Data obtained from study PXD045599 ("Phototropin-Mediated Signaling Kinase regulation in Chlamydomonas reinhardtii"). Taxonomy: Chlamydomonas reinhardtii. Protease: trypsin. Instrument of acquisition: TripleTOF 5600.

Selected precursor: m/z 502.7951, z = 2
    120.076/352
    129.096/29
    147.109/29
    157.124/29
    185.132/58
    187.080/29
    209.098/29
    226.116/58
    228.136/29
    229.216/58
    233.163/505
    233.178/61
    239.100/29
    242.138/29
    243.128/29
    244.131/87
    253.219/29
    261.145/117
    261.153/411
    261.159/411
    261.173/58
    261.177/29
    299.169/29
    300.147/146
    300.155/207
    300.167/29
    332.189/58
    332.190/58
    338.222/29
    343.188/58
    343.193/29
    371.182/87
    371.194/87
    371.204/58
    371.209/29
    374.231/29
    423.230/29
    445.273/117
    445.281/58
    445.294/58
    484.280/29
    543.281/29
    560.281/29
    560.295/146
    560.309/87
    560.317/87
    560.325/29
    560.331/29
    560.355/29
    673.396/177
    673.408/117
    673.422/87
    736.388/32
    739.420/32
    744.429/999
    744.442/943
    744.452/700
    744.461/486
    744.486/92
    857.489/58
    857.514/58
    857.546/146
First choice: FLAIDAINK
Probability: 0.99
Mods: none
Molecular formula: C47H77N11O13
Monoisotopic mass: 1003.5702 Da
Bond coverage: 6 of 8
Organism: Chlamydomonas reinhardtii
Order not shown by the fragments: A6-I7, N8-K9
Peak annotations: 261.153 (y2), 445.273 (y4), 673.396 (y6), 857.514 (y8), 261.159 (b2), 445.281 (b4), 560.309 (b5), 744.429 (b7), 244.131 (y2-NH3), 543.281 (y5-NH3), 233.163 (a2), 299.169 (internal-AIN), 300.155 (internal-AID), 371.194 (internal-AIDA)